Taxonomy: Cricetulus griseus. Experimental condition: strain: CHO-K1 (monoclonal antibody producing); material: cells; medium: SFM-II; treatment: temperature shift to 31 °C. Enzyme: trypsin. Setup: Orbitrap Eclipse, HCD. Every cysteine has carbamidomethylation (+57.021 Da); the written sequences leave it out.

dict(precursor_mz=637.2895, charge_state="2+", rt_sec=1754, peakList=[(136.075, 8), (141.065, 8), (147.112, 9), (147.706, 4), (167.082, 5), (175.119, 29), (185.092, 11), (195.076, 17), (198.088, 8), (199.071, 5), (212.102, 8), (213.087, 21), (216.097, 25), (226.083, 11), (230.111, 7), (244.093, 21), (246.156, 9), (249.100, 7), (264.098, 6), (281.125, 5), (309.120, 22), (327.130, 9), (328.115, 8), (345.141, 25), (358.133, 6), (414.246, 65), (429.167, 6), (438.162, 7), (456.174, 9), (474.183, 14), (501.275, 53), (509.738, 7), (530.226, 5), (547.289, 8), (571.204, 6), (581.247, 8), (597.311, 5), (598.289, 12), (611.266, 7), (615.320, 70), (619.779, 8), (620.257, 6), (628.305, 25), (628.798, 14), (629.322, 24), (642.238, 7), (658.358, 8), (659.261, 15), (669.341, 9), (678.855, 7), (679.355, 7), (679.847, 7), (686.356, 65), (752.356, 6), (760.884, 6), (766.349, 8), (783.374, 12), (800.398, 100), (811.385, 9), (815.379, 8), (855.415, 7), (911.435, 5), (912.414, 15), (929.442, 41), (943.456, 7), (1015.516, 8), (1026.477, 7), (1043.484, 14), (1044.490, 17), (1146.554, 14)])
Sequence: [+42.0106]-STNENANSPAAR
Assignment confidence: near certain
Alternatives: none in contention
Mods: acetylation on the N-terminus; Calculated monoisotopic mass: 1272.5695 Da; Precursor error: -3.9 ppm; Neutral mass: 1272.564 Da; Order taken from the database: S1-T2, P9-A10
Fragment matches:
mz,ion
167.082,SP-18 internal
175.119,y1
185.092,SP internal
198.088,TN-18 internal
213.087,b2-18
216.097,TN internal
226.083,NE-18 internal
244.093,NE internal
246.156,y2
327.130,b3-18
328.115,b3-17
345.141,b3
358.133,NEN internal
414.246,y4
456.174,b4-18
474.183,b4
501.275,y5
571.204,b5-17
597.311,y6-18
598.289,y6-17
615.320,y6
642.238,b6-17
659.261,b6
686.356,y7
783.374,y8-17
800.398,y8
911.435,y9-18
912.414,y9-17
929.442,y9
1043.484,y10
1044.490,y10 isotope